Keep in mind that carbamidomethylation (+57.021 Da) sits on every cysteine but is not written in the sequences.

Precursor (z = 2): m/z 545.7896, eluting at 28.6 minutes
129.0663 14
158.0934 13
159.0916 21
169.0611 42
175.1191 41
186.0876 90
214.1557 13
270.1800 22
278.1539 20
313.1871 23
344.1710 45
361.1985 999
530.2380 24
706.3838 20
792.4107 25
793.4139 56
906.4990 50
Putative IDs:
1) GQLSTELQSK | 0.60
Ions assigned: a2 at 158.0934; b2-NH3 at 169.0611; b2 at 186.0876; y7 at 792.4107

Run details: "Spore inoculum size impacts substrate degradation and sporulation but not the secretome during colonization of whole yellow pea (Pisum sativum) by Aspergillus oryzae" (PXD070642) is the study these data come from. Species in the dataset: Lathyrus oleraceus and Aspergillus oryzae RIB40. Recorded for this sample: material: aqueous extract of colonized pea; time: 7 days; medium: whole yellow pea (solid-state fermentation). Enzyme used for proteolysis: trypsin. What were the spectra measured on? Orbitrap Exploris 480.